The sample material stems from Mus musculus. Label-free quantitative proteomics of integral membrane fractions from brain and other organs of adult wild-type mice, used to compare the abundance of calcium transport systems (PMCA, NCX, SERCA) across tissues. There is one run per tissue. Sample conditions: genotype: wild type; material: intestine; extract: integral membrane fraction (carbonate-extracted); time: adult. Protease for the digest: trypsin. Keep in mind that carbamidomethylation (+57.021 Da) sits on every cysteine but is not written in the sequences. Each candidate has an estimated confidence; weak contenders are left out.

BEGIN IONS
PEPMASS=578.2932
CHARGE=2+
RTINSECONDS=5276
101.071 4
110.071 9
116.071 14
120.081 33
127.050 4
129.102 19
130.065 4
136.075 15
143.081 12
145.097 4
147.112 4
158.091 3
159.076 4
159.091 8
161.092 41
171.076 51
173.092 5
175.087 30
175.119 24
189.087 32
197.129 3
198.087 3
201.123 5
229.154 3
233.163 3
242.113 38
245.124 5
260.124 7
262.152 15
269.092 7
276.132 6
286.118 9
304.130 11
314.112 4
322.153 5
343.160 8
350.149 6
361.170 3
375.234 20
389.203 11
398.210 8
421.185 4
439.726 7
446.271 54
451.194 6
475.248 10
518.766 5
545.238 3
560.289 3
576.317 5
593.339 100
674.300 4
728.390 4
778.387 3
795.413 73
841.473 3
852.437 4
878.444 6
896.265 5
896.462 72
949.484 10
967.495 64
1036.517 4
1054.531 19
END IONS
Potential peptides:
  TSATW(+15.99)FALSR (0.90)
Mods: oxidation on W5; Theoretical neutral mass: 1154.5720 Da; Explained intensity: 83%; Protein's organism: Mus musculus; Precursor neutral mass: 1154.572 Da; Order not fixed by the main ion series: none
Fragment matches: [(120.081, "imm(F)"), (145.097, "int. AT-CO"), (158.091, "y1-NH3"), (159.076, "int. SA"), (159.091, "imm(W)"), (161.092, "a2"), (171.076, "b2-H2O"), (173.092, "int. AT"), (175.119, "y1"), (189.087, "b2"), (201.123, "int. LS"), (242.113, "b3-H2O"), (245.124, "y2-NH3"), (260.124, "b3"), (262.152, "y2"), (276.132, "int. TW(+15.99)-CO"), (286.118, "int. TW(+15.99)-H2O"), (304.130, "int. TW(+15.99)"), (322.153, "int. W(+15.99)F-CO"), (343.160, "b4-H2O"), (350.149, "int. W(+15.99)F"), (361.170, "b4"), (375.234, "y3"), (389.203, "y6-H2O(2+)"), (398.210, "y6(2+)"), (421.185, "int. W(+15.99)FA"), (439.726, "y7-H2O(2+)"), (446.271, "y4"), (451.194, "int. TW(+15.99)F"), (475.248, "y8-H2O(2+)"), (518.766, "y9-H2O(2+)"), (545.238, "b5-H2O"), (576.317, "y5-NH3"), (593.339, "y5"), (778.387, "y6-NH3"), (795.413, "y6"), (878.444, "y7-H2O"), (896.462, "y7"), (949.484, "y8-H2O"), (967.495, "y8"), (1036.517, "y9-H2O"), (1054.531, "y9")]